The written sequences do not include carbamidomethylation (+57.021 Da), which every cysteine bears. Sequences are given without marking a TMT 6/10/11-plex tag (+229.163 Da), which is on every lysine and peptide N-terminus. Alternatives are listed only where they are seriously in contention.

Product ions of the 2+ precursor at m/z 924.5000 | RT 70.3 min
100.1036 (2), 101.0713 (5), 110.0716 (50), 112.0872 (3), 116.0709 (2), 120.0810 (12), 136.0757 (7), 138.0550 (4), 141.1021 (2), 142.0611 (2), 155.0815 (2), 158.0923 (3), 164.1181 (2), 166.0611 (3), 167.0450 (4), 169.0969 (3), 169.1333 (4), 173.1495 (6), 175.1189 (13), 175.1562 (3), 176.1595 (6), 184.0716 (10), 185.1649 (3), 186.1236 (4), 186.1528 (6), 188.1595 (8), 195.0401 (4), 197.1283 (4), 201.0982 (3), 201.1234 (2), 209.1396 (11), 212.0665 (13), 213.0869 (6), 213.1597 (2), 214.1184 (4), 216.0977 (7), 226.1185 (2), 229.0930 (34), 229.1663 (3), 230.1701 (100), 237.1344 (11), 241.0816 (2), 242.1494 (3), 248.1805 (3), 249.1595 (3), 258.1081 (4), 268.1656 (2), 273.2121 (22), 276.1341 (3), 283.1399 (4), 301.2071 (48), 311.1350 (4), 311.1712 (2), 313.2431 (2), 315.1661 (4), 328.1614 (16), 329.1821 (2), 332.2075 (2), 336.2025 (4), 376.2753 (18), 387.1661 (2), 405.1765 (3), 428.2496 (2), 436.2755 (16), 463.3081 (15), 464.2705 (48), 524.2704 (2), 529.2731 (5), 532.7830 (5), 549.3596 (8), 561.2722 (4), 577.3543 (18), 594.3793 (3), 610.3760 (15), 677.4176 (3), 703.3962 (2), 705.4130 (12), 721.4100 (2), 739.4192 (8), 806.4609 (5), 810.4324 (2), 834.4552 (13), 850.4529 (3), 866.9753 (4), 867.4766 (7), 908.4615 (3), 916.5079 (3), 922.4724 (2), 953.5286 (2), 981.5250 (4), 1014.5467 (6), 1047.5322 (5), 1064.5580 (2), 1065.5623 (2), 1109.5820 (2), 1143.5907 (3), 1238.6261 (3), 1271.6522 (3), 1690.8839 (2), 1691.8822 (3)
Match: AYIQEFQEFSK (0.99)
PTMs: only the fixed ones
Molecular formula: C81[13C]8H132N16[15N]2O24
Theoretical neutral mass: 1846.9871 Da
Intensity explained: 53%
Bonds covered: 10 of 10
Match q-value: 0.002
Observed mass: 1846.985 Da
Peak annotations:
376.28	y1
463.31	y2
610.38	y3
739.42	y4
867.48	y5
1014.55	y6
1143.59	y7
1271.65	y8
301.21	b1
464.27	b2
577.35	b3
705.41	b4
834.46	b5
981.53	b6
1109.58	b7
1238.63	b8
721.41	y4-H2O
850.45	y5-NH3
273.21	a1
436.28	a2
549.36	a3
677.42	a4
806.46	a5
953.53	a6
387.17	internal QEF-H2O
405.18	internal QEF
101.07	imm(Q)
120.08	imm(F)
136.08	imm(Y)
230.17	tag ion

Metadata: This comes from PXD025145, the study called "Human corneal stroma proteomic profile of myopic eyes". The sample analysed here came from Homo sapiens. Lenticule stroma pooled, SDT lysis, FASP trypsin digestion, TMT labelling (6 channels), high-pH reversed-phase fractionation; nano-LC C18, Q Exactive positive mode, data-dependent top-10 HCD. Proteins were subjected to digestion with trypsin. How were the spectra acquired? On Q Exactive, using HCD.